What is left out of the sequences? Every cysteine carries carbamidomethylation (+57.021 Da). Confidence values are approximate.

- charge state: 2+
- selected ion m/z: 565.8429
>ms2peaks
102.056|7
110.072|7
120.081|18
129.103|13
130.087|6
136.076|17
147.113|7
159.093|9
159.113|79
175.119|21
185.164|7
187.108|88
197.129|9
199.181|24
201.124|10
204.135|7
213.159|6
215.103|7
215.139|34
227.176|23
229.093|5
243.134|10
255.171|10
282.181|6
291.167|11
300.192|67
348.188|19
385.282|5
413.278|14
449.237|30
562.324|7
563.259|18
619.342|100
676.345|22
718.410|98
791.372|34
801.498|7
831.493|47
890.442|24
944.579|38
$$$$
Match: SVLLVGLTGSGK - almost certain
Cleavages seen: 10 of 11
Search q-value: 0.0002
Protein match: Signal recognition particle receptor subunit beta (28H13.395, Q586V9)
Annotated peaks: 147.113 -> y1, 204.135 -> y2, 291.167 -> y3, 348.188 -> y4, 449.237 -> y5, 562.324 -> y6, 619.342 -> y7, 718.410 -> y8, 831.493 -> y9, 944.579 -> y10, 187.108 -> b2, 300.192 -> b3, 413.278 -> b4, 129.103 -> y1-H2O, 130.087 -> y1-NH3, 282.181 -> b3-H2O, 159.113 -> a2, 385.282 -> a4, 185.164 -> VL-CO internal, 197.129 -> LT-H2O internal, 199.181 -> LL-CO internal, 213.159 -> VL internal, 215.139 -> LT internal, 227.176 -> LL internal

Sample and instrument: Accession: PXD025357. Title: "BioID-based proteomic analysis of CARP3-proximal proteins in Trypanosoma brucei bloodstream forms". The sample originates from Trypanosoma brucei. Proteins were subjected to digestion with trypsin. Measurements were performed with Q Exactive as the instrument. Multiply charged fragments may be listed at their singly charged m/z, since the data were charge-deconvoluted.